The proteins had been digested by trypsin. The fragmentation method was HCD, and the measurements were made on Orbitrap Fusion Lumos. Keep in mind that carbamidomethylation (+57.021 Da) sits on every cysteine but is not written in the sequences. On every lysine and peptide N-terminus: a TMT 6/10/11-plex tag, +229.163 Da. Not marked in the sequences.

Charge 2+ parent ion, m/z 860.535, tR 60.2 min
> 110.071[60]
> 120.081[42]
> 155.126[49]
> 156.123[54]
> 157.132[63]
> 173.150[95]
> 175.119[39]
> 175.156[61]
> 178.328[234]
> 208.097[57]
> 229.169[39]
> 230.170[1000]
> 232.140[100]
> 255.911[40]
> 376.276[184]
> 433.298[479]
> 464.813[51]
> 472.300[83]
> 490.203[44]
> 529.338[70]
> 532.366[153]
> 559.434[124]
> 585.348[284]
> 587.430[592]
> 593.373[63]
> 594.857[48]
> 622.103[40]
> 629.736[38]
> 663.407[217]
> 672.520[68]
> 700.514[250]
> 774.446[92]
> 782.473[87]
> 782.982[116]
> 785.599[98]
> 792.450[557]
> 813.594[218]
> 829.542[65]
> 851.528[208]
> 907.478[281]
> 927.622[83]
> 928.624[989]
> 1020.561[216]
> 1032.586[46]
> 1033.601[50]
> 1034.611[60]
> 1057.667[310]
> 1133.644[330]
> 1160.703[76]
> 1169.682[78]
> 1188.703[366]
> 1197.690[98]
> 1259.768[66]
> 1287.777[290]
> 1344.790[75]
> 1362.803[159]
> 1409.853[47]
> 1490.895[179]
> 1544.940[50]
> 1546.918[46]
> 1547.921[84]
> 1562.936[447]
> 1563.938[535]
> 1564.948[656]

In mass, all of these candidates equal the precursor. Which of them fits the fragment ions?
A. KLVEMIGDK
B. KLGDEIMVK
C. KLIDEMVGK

KLIDEMVGK, candidate C. Matched b and y fragment ions: 9 for A, 6 for B and 19 for C.

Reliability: confident
Interpreted peaks: {"230.170": "cleaved tag", "376.276": "y1", "433.298": "y2", "464.813": "b4++", "529.338": "b5++", "532.366": "y3", "559.434": "a1", "587.430": "b1", "594.857": "b6++", "663.407": "y4", "672.520": "a2", "700.514": "b2", "774.446": "y5-H2O", "785.599": "a3", "792.450": "y5", "813.594": "b3", "851.528": "p-H2O++", "907.478": "y6", "928.624": "b4", "1020.561": "y7", "1057.667": "b5", "1133.644": "y8", "1188.703": "b6", "1287.777": "b7", "1344.790": "b8"}